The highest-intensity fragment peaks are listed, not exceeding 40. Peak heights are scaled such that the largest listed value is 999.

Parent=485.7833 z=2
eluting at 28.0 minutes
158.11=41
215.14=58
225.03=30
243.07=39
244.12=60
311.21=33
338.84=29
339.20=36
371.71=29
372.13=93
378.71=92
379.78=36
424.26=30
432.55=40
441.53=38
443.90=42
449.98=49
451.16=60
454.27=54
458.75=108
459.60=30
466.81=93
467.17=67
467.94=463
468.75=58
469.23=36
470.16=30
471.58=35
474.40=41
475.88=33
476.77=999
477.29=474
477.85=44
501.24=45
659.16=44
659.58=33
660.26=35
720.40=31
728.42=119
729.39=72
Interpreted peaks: {"244.12": "y2 +PK", "372.13": "y3 +K", "501.24": "y4 +E", "728.42": "y6 +NL", "243.07": "b2 +EI", "225.03": "b2-H2O", "339.20": "b3-H2O", "215.14": "a2", "476.77": "p-H2O(2+)", "729.39": "y6 13C"}
Best match: EINLEKPK, 95%
Mods: none; Monoisotopic mass: 969.5495 Da; Precursor mass error: +2.6 ppm; Cleavages seen: 4 of 7; Residues the ladder does not order: E1-I2, N3-L4, P7-K8

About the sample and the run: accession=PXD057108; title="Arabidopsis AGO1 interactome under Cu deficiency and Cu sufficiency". The sample is from Arabidopsis thaliana. Recorded for this sample: strain: Col-0; material: seedlings; time: 12 days growth; extract: Strep-Tactin affinity purification of TST-AGO1 complexes. Protease used: trypsin. MS2 spectra: CID, acquired on Orbitrap Fusion. MS2 resolution: low (0.5 m/z tolerance).